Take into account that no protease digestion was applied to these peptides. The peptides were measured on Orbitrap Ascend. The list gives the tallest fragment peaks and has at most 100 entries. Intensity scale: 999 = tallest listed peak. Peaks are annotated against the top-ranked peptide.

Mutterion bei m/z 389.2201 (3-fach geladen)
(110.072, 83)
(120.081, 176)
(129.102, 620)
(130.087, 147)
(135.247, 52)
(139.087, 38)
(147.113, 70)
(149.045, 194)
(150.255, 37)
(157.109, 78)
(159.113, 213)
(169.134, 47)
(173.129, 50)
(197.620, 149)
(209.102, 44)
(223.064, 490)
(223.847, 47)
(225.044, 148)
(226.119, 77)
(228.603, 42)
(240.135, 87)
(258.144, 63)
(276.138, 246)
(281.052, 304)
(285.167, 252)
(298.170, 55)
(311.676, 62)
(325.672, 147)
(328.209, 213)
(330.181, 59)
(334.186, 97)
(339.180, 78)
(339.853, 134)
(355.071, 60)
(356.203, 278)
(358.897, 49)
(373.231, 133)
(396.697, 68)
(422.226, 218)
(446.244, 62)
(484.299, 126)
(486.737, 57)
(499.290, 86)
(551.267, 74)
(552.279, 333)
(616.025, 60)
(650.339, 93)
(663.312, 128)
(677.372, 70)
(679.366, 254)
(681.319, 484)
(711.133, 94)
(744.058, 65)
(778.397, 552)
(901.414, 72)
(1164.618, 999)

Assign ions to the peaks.
147.11 y(1) +K, 285.17 b(2) +RQ, 422.23 b(3) +H, 551.27 b(4) +E, 276.14 b(4)++, 650.34 b(5) +V, 325.67 b(5)++, 778.40 b(6) +Q, 446.24 b(7)++ +L, 129.10 y(1)-H2O, 130.09 y(1)-NH3, 258.14 y(2)-NH3, 499.29 y(4)-NH3, 110.07 imm H

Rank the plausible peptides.
  RQHEVQLQK | 0.99
Another precursor seems to contribute: RQAKEERTF, charge 3, m/z 388.88; its peaks: 356.20 b(3), 484.30 b(4), 552.28 y(4), 681.32 y(5)